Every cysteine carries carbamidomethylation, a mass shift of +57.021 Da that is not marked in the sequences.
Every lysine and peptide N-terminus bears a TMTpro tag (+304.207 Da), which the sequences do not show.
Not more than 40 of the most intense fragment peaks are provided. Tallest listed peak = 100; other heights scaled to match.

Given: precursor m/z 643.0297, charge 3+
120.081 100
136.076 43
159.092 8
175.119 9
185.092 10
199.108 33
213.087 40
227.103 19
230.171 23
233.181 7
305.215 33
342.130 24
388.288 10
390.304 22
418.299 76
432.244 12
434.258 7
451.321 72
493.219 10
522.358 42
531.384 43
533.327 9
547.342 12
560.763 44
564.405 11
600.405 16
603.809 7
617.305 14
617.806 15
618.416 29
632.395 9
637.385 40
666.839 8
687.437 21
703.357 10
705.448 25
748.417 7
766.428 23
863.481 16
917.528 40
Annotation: y1 +K 451.321, y2 +A 522.358, y3 +D 637.385, y4 +E 766.428, y5 +P 863.481, y5(2+) 432.244, b1 +L 418.299, b2 +L 531.384, b3 +S 618.416, b4 +S 705.448, b6 +PD 917.528, y4-18 748.417, b3-18 600.405, b4-18 687.437, a1 390.304, int SP 185.092, int PE-28 199.108, int PD 213.087, int PE 227.103, int PED 342.130, imm. F 120.081, tag ion 305.215
Call: LLSSPDFPEDAK
Assignment confidence: high, 99%
PTMs: only the fixed ones; Elemental formula: C75[13C]14H141N15[15N]4O27; Monoisotopic mass: 1926.0595 Da; Matched intensity: 74%; Cleavages seen: 10 of 11; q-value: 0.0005; Source protein: Alanine aminotransferase 1 (Gpt, P25409); Organism: Rattus norvegicus; Observed mass: 1926.067 Da

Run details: Species: Rattus norvegicus. Recorded for this sample: strain: Wistar (RjHan:WI), male; material: liver; fraction: 1. Digested with trypsin. Spectra were acquired by HCD fragmentation; the instrument was Q Exactive HF.